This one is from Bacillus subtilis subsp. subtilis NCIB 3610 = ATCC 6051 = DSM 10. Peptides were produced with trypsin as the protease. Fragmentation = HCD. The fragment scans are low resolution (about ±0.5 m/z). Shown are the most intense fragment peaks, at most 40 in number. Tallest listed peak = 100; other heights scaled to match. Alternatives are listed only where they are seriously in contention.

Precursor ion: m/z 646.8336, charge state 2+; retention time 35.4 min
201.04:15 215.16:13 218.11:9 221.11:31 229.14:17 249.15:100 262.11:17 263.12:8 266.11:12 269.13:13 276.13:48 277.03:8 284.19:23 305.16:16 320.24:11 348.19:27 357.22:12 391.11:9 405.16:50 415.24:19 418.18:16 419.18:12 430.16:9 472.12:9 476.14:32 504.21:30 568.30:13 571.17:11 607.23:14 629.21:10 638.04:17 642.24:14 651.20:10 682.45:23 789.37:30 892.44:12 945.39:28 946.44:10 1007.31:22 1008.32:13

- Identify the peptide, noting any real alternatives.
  {"(-17.03)-QHVGVFAGVMHK": "99%"}

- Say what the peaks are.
  m/z 284.19: y2
m/z 415.24: y3
m/z 571.17: y5
m/z 642.24: y6
m/z 789.37: y7
m/z 945.39: y9
m/z 249.15: b2
m/z 348.19: b3
m/z 405.16: b4
m/z 504.21: b5
m/z 651.20: b6
m/z 266.11: y2-H2O
m/z 221.11: a2
m/z 320.24: a3
m/z 476.14: a5
m/z 638.04: precursor-H2O²⁺
m/z 946.44: y9 iso1

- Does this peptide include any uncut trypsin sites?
  No missed sites.

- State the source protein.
  Polyketide synthase PksL (pksL, Q05470), residues 552 to 563 (shared; other genes: 1).

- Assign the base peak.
  The signal at m/z 249.15 corresponds to b2, namely the first 2 residues (QH), charge 1+.

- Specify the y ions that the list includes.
  y2, y3, y5, y6, y7 and y9.